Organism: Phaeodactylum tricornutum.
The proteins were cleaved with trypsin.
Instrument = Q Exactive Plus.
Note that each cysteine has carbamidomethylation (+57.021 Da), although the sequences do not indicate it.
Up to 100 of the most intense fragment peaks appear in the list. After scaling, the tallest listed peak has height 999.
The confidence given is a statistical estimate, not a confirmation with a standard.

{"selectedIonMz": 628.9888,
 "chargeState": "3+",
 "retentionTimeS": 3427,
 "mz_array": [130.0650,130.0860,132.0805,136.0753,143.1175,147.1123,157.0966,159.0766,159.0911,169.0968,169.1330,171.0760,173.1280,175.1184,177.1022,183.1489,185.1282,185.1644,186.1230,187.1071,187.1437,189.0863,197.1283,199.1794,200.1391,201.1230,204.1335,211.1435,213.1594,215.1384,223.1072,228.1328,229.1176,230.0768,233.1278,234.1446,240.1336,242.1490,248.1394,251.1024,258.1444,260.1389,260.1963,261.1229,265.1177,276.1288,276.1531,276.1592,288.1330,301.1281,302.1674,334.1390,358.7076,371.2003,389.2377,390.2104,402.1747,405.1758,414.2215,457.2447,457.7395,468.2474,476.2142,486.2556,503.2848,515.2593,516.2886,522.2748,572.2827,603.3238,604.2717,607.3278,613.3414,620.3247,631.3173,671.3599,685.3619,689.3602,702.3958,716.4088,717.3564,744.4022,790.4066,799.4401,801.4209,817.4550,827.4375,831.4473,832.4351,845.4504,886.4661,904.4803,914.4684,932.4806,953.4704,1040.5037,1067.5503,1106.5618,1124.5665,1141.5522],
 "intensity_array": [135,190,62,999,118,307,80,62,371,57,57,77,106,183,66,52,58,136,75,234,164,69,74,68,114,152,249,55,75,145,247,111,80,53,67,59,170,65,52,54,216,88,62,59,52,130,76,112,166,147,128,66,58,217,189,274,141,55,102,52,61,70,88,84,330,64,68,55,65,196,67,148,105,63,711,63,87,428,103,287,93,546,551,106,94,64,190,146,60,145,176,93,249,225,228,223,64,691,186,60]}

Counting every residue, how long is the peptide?
15 amino acid residues.

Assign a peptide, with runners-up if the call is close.
1. DVRPYLTSYTWNLEK (confidence 0.99)

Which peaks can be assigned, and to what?
y1-NH3 = 130.0860; Y immonium = 136.0753; y1 = 147.1123; W immonium = 159.0911; internal-TS-H2O = 171.0760; b3-H2O^2 = 177.1022; a2 = 187.1071; internal-LT-CO = 187.1437; internal-TS = 189.0863; internal-LT-H2O = 197.1283; internal-NL-CO = 200.1391; internal-LT = 215.1384; internal-SY-CO = 223.1072; internal-NL = 228.1328; internal-PY-CO = 233.1278; internal-SY = 251.1024; y2-H2O = 258.1444; internal-TW-CO = 260.1389; internal-PY = 261.1229; internal-YT = 265.1177; y2 = 276.1531; internal-TW = 288.1330; internal-WN = 301.1281; internal-LTS = 302.1674; b3 = 371.2003; y3 = 389.2377; internal-TWN = 402.1747; b7-H2O^2 = 414.2215; b8-H2O^2 = 457.7395; y4-NH3 = 486.2556; y4 = 503.2848; internal-TWNL = 515.2593; internal-VRPY = 516.2886; a5 = 603.3238; b5 = 631.3173; y5 = 689.3602; a6 = 716.4088; b6 = 744.4022; y6 = 790.4066; a7 = 817.4550; b7-H2O = 827.4375; b7 = 845.4504; a8 = 904.4803; b8-H2O = 914.4684; b8 = 932.4806; y7 = 953.4704; y8 = 1040.5037; y9 = 1141.5522

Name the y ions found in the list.
y1, y2, y3, y4, y5, y6, y7, y8 and y9.